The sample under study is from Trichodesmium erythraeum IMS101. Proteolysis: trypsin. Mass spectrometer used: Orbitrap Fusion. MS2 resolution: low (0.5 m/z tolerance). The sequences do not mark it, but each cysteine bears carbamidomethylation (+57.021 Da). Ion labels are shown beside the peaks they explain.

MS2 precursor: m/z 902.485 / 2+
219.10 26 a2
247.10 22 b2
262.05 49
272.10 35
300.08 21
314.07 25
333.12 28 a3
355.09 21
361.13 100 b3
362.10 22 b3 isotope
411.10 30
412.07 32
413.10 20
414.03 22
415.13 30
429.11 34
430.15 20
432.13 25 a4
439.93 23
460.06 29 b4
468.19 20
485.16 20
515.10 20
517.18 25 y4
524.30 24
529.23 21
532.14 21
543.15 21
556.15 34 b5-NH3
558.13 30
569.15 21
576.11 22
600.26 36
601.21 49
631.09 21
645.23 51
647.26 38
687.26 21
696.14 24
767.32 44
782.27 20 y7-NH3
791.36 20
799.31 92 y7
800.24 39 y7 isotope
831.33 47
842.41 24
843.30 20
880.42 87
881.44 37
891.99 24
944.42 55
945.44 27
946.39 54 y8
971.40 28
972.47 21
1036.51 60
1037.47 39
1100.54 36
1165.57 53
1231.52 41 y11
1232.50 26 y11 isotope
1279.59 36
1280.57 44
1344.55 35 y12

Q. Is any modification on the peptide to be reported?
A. No modification to report.

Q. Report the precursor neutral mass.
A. 1802.955 Da, where the mass equals 2 times (m/z − 1.00728).

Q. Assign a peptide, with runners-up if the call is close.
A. VFNVLGDIFPANQLEK
How sure: firm
Alternatives: none close